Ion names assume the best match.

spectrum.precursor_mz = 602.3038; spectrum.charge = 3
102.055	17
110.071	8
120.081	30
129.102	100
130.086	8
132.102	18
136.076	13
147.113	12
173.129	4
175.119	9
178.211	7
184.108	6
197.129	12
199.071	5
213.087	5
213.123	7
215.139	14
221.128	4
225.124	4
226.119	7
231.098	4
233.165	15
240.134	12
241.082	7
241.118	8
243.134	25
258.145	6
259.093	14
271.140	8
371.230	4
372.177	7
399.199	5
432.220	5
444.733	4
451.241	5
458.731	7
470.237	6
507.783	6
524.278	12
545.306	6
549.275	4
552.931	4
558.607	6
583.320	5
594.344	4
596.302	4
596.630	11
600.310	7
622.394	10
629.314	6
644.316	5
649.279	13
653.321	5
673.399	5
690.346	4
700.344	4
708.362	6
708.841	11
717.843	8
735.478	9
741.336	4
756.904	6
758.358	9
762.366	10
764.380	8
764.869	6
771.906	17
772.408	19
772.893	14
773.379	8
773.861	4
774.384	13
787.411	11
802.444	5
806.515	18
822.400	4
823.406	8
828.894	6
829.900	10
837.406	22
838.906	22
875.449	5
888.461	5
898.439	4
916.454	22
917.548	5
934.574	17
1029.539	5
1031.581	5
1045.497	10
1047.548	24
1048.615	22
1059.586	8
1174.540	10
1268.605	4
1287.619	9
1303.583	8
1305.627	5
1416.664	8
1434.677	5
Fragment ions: y1 (132.102); y11 (1305.627); y11 2+ (653.321); y12 (1434.677); y12 2+ (717.843); y13 2+ (774.384); y14 2+ (838.906); b2 (258.145); b3 (371.230); b5 (629.314); b14 2+ (837.406); y2-H2O (243.134); y11-H2O (1287.619); y11-H2O 2+ (644.316); y12-H2O (1416.664); y12-H2O 2+ (708.841); y14-H2O 2+ (829.900); b2-H2O (240.134); b2-NH3 (241.118); b14-NH3 2+ (828.894); prec-H2O 3+ (596.302); prec-NH3 3+ (596.630); int ELE (372.177); imm(E) (102.055); imm(Y) (136.076)
Interpretation: KELEEN[+0.9840]GYNPKQLEI - moderate / KELEENGYN[+0.9840]PKQLEI - very weak
The fragments leave the site open.
Measured neutral mass: 1803.890 Da

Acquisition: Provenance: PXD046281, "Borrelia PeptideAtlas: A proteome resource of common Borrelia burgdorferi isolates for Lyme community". Sample source (organism): Borreliella burgdorferi. Conditions of this sample: run type: fraction series; strain: B31-5A4; extract: total proteome, high pH reversed-phase fractionation; fraction: fraction 7.